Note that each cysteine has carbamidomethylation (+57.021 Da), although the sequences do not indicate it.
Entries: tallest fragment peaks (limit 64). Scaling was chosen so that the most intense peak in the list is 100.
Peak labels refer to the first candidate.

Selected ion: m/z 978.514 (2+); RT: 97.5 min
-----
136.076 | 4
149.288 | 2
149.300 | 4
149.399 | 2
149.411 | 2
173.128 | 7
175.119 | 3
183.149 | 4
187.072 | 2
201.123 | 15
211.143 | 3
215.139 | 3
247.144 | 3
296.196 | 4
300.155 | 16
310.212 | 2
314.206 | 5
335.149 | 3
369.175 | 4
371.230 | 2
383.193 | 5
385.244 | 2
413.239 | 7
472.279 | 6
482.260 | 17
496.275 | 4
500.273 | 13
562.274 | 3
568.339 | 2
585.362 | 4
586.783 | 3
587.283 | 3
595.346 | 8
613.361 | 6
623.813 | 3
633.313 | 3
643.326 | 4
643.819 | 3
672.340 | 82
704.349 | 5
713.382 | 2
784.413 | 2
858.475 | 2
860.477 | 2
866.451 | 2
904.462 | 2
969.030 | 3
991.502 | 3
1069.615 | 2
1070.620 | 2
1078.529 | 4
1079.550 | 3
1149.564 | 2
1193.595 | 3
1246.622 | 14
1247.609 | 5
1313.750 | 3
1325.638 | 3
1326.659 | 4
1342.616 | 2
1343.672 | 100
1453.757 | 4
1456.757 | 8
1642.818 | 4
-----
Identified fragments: 175.119 y1 +R, 335.149 y2 +C, 562.274 y4 +NI, 633.313 y5 +A, 704.349 y6 +A, 904.462 y8 +SL, 991.502 y9 +S, 1078.529 y10 +S, 1149.564 y11 +A, 1246.622 y12 +P, 623.813 y12^2, 1343.672 y13 +P, 672.340 y13^2, 1456.757 y14 +L, 1642.818 y16 +GE, 201.123 b2 +TV, 314.206 b3 +I, 371.230 b4 +G, 500.273 b5 +E, 613.361 b6 +L, 1326.659 y13-NH3, 296.196 b3-H2O, 482.260 b5-H2O, 595.346 b6-H2O, 860.477 b9-H2O, 173.128 a2, 472.279 a5, 585.362 a6, 183.149 int LP-CO, 187.072 int GE, 211.143 int LP, 300.155 int IGE, 413.239 int IGEL
First choice: TVIGELPPASSSLAANICR, probability 99%
Modifications: only the fixed ones
Bond coverage: 15 of 18
Neutral mass: 1955.013 Da
Residues whose order the peaks leave open: T1-V2, S12-L13, N16-I17

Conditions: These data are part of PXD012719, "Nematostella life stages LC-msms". Sampled organism(s): Nematostella vectensis. Proteins were subjected to digestion with trypsin. Acquired on Q Exactive with HCD.